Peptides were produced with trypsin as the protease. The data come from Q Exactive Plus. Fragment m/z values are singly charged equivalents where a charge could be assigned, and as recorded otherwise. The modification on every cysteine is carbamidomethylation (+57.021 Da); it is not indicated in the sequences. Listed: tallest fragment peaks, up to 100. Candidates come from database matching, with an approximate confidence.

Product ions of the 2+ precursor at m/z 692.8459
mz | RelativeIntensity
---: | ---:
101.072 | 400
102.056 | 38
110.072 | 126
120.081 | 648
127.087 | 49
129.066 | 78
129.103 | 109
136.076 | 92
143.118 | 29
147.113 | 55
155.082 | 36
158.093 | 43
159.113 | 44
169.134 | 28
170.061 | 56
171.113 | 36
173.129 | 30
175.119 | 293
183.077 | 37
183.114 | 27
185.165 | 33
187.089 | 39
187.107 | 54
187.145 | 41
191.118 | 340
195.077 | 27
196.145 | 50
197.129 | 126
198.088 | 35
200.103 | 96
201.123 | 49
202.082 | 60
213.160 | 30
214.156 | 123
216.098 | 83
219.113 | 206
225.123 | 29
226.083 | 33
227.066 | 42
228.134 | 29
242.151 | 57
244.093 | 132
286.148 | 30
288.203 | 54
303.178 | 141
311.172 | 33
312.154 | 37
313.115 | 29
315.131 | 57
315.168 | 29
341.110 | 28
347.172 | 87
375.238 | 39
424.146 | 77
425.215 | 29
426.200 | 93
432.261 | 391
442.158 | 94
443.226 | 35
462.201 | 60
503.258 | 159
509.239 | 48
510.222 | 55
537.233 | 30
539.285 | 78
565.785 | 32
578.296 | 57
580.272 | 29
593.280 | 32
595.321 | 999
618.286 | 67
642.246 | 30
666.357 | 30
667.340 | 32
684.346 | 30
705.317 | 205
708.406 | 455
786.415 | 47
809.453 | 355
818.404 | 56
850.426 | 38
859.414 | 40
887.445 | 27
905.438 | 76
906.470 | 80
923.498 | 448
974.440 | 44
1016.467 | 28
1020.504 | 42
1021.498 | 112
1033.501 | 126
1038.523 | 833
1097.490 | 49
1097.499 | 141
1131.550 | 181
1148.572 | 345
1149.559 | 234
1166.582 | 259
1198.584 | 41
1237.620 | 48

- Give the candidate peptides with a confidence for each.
  #1 FAQDNTIYGSIR, 99%

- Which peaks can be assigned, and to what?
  {"175.12": "y1", "288.20": "y2", "375.24": "y3", "432.26": "y4", "595.32": "y5", "708.41": "y6", "809.45": "y7", "923.50": "y8", "1038.52": "y9", "1166.58": "y10", "1237.62": "y11", "219.11": "b2", "347.17": "b3", "462.20": "b4", "1097.49": "b10", "158.09": "y1-NH3", "578.30": "y5-NH3", "906.47": "y8-NH3", "1020.50": "y9-H2O", "1021.50": "y9-NH3", "1148.57": "y10-H2O", "1149.56": "y10-NH3", "191.12": "a2", "173.13": "internal-SI-CO", "183.11": "internal-SI-H2O", "198.09": "internal-NT-H2O", "200.10": "internal-AQ", "201.12": "internal-SI", "216.10": "internal-NT", "244.09": "internal-QD", "315.13": "internal-AQD", "101.07": "Imm-Q", "120.08": "Imm-F", "136.08": "Imm-Y"}

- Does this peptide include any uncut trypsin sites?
  No missed sites.

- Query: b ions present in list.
  b2, b3, b4 and b10.

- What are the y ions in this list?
  y1, y2, y3, y4, y5, y6, y7, y8, y9, y10 and y11.

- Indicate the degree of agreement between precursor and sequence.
  The m/z should be 692.8464 in theory, so the error is -0.7 ppm.